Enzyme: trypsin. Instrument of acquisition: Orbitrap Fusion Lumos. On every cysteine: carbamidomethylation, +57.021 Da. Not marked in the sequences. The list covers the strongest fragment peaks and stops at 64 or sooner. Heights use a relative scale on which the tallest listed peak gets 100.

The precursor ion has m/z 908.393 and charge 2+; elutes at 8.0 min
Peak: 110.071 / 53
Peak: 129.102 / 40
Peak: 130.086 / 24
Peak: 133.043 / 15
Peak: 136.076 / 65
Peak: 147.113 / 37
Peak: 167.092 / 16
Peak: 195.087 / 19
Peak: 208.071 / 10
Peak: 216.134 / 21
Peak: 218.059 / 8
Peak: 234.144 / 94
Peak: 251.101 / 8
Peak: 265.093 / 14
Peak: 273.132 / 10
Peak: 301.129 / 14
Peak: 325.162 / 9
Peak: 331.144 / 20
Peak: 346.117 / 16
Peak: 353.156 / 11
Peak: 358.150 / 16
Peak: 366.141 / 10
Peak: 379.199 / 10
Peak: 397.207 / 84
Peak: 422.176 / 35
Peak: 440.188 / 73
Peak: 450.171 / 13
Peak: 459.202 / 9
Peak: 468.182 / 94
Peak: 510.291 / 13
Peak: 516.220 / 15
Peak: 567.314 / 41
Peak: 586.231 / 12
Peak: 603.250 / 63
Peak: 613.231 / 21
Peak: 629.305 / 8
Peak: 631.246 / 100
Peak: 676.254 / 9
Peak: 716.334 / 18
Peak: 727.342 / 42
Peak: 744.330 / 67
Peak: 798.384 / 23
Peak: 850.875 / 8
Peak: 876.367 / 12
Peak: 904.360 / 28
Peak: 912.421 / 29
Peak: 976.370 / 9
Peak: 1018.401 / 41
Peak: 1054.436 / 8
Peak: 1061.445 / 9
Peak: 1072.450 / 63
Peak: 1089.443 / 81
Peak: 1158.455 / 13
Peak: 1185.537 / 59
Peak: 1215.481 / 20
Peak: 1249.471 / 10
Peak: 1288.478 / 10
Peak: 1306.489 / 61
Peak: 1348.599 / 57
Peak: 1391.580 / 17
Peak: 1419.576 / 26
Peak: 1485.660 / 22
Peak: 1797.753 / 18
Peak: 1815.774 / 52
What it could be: {"DGTGHYLCNACGLYSK": "99%"}
Modifications: only the fixed ones
Explained intensity: 91%
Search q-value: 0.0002
Neutral mass: 1814.771 Da
Peak labels:
ion	m/z
Imm-H	110.071
y_1-H2O	129.102
y_1-NH3	130.086
Imm-C(cam)	133.043
Imm-Y	136.076
y_1	147.113
internal-GH-CO	167.092
internal-GH	195.087
y_2-H2O	216.134
internal-CG	218.059
y_2	234.144
internal-YS	251.101
internal-HY-CO	273.132
internal-HY	301.129
internal-CGL	331.144
internal-CNA	346.117
internal-GTGH	353.156
internal-GHY	358.150
y_3-H2O	379.199
y_3	397.207
a_5	440.188
b_5-H2O	450.171
internal-LCNA	459.202
b_5	468.182
y_4	510.291
y_5	567.314
a_6	603.250
b_6-H2O	613.231
b_6	631.246
a_7	716.334
y_6	727.342
b_7	744.330
y_7	798.384
y_15 2+	850.875
a_8	876.367
b_8	904.360
y_8	912.421
b_9	1018.401
y_9-H2O	1054.436
a_10	1061.445
y_9	1072.450
b_10	1089.443
y_10	1185.537
b_11	1249.471
b_12-H2O	1288.478
b_12	1306.489
y_11	1348.599
a_13	1391.580
b_13	1419.576
y_12	1485.660
precursor	1815.774